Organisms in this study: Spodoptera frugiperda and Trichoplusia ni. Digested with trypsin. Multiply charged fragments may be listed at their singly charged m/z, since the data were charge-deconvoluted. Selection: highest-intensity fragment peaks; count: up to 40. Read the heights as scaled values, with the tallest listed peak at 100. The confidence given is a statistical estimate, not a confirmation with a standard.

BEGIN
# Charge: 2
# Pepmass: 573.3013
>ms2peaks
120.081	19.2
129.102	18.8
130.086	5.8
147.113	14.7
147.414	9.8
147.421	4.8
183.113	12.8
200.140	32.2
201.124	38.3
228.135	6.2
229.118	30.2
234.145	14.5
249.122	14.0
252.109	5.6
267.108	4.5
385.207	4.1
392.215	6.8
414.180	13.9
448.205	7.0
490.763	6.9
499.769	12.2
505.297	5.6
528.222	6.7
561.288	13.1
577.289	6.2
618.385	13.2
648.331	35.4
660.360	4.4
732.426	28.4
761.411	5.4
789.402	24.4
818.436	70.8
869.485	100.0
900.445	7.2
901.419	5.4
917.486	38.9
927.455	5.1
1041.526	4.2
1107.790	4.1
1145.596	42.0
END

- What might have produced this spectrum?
  FEHNLLSASK
Est. probability: 99%

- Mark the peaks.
  120.081	imm F
129.102	y1-H2O
130.086	y1-NH3
147.113	y1
234.145	y2
249.122	a2
392.215	y4
414.180	b3
490.763	y9-H2O²⁺
499.769	y9²⁺
505.297	y5
528.222	b4
618.385	y6
732.426	y7
869.485	y8
1145.596	precursor

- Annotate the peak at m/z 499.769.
  m/z 499.769 corresponds to y9²⁺, i.e. the last 9 residues (EHNLLSASK), charge 2+.

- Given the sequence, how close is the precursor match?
  Computed m/z 573.3011, giving +0.3 ppm error.

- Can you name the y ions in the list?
  y1, y2, y4, y5, y6, y7, y8 and y9.